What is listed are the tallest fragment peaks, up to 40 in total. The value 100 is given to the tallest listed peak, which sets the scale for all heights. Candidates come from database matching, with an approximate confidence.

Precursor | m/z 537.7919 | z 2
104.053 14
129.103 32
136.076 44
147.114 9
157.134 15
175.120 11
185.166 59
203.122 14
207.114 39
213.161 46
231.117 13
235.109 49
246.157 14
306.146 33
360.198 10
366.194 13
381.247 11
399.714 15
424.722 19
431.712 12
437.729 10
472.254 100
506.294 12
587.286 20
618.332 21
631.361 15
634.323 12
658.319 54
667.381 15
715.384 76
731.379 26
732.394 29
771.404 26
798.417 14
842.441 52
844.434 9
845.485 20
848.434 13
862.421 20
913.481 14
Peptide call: LVM(ox)PPMATAK
Estimated probability: 0.80
Alternatives: LVMPPM(ox)ATAK (0.05)
Localization is not certain.
Taxon: Acididesulfobacillus acetoxydans
Peaks accounted for, assuming the first:
104.053 14 imm. M
129.103 32 y1-H2O
136.076 44 none
147.114 9 y1
157.134 15 none
175.120 11 none
185.166 59 a2
203.122 14 none
207.114 39 none
213.161 46 b2
231.117 13 none
235.109 49 none
246.157 14 none
306.146 33 none
360.198 10 b3
366.194 13 none
381.247 11 none
399.714 15 y8-CH4SO++
424.722 19 none
431.712 12 y8++
437.729 10 none
472.254 100 none
506.294 12 none
587.286 20 none
618.332 21 y6
631.361 15 none
634.323 12 none
658.319 54 none
667.381 15 none
715.384 76 y7
731.379 26 none
732.394 29 none
771.404 26 none
798.417 14 y8-CH4SO
842.441 52 none
844.434 9 none
845.485 20 none
848.434 13 none
862.421 20 y8
913.481 14 none

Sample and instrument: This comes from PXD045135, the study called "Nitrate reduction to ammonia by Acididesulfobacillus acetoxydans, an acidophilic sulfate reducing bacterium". The sample originates from Acididesulfobacillus acetoxydans. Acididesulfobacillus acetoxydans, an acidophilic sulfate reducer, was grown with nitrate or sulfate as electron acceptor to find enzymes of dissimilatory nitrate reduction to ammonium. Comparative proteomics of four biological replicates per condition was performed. Sample conditions: strain: DSM 29876; material: cells; medium: anoxic basal medium with glycerol and yeast extract; time: mid-exponential phase; treatment: sulfate as electron acceptor (20 mM sulfate). The protease here was trypsin. Instrument used: Orbitrap Exploris 480. Fragmentation used: HCD.